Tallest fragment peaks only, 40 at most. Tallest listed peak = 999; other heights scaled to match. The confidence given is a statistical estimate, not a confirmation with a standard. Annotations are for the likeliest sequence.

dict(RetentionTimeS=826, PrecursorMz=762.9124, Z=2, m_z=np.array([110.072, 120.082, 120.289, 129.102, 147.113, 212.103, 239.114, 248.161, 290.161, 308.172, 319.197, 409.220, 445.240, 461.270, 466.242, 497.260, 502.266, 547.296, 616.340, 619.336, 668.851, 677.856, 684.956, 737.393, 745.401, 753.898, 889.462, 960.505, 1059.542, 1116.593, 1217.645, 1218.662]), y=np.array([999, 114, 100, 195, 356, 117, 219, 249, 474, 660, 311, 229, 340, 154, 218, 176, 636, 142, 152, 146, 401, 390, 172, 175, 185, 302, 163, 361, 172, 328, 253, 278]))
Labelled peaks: 147.11 [y1+ +K] | 248.16 [y2+ +T] | 319.20 [y3+ +A] | 461.27 [y5+ +AA] | 889.46 [y9+] | 445.24 [y9++] | 960.51 [y10+ +A] | 1116.59 [y12+ +GV] | 1217.65 [y13+ +T] | 677.86 [y14++ +H] | 308.17 [b3+ +GIH] | 409.22 [b4+ +T] | 466.24 [b5+ +G] | 737.39 [b8+ +VAT] | 497.26 [b10++ +QQ] | 129.10 [y1-H2O+] | 668.85 [y14-H2O++] | 290.16 [b3-H2O+] | 547.30 [b6-H2O+] | 753.90 [parent-H2O++] | 239.11 [int(HT)] | 110.07 [immonium H]
First choice: GIHTGVATQQAAAATK
Match confidence: very strong
Modified residues: none | Molecular formula: C64H109N21O22 | Precursor mass error: +3.0 ppm | Cleavages seen: 12 of 15 | Residues whose order the peaks leave open: G1-I2

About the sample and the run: Digestion of the proteins employed trypsin. Ions fragmented via HCD.